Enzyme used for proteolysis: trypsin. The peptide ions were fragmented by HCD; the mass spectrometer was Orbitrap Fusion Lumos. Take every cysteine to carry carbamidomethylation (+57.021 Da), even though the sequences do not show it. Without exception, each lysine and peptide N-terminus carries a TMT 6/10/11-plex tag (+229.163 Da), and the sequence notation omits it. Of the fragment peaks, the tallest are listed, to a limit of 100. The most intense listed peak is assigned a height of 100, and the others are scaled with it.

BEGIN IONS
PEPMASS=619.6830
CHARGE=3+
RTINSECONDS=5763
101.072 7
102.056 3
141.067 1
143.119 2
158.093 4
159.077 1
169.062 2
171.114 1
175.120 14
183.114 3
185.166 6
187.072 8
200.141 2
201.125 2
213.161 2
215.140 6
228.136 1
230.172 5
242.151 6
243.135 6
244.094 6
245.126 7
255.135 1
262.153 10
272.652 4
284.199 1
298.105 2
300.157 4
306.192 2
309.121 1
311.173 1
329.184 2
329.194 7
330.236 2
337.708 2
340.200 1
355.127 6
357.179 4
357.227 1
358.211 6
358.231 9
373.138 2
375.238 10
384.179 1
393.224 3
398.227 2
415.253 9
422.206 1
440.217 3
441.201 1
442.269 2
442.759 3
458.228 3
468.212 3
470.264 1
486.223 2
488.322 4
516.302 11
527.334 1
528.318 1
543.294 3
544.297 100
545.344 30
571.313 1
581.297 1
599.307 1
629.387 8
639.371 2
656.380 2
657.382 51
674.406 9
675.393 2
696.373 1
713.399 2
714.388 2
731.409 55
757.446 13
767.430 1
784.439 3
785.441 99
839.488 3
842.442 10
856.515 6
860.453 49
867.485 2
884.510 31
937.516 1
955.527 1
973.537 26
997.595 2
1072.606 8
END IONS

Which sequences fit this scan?
QGELQVIEGEGLLSR - 0.99

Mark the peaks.
175.12 [y_1], 262.15 [y_2], 375.24 [y_3], 488.32 [y_4], 545.34 [y_5], 731.41 [y_7], 860.45 [y_8], 973.54 [y_9], 1072.61 [y_10], 358.23 [b_1], 415.25 [b_2], 544.30 [b_3], 657.38 [b_4], 785.44 [b_5], 884.51 [b_6], 997.60 [b_7], 158.09 [y_1-NH3], 245.13 [y_2-NH3], 357.23 [y_3-H2O], 358.21 [y_3-NH3], 527.33 [y_5-H2O], 528.32 [y_5-NH3], 656.38 [y_6-H2O], 329.18 [y_6-NH3++], 713.40 [y_7-H2O], 714.39 [y_7-NH3], 842.44 [y_8-H2O], 955.53 [y_9-H2O], 398.23 [b_2-NH3], 639.37 [b_4-H2O], 767.43 [b_5-H2O], 867.49 [b_6-NH3], 330.24 [a_1], 516.30 [a_3], 629.39 [a_4], 757.45 [a_5], 856.52 [a_6], 143.12 [int. GL-CO], 159.08 [int. GE-CO], 169.06 [int. GE-H2O], 171.11 [int. GL], 183.11 [int. LS-H2O], 185.17 [int. VI-CO], 187.07 [int. GE], 200.14 [int. QV-CO], 201.13 [int. LS], 213.16 [int. VI], 215.14 [int. EL-CO], 228.14 [int. QV], 242.15 [int. LQ], 243.14 [int. EL], 244.09 [int. GEG], 284.20 [int. GLL], 300.16 [int. GEL], 357.18 [int. GEGL], 373.14 [int. EGEG], 470.26 [int. ELQV], 101.07 [immonium Q], 102.06 [immonium E], 230.17 [cleaved tag]

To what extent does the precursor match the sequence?
m/z (calc) = 619.6808; error = +3.5 ppm.

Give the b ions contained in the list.
b1, b2, b3, b4, b5, b6 and b7.

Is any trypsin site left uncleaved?
None present.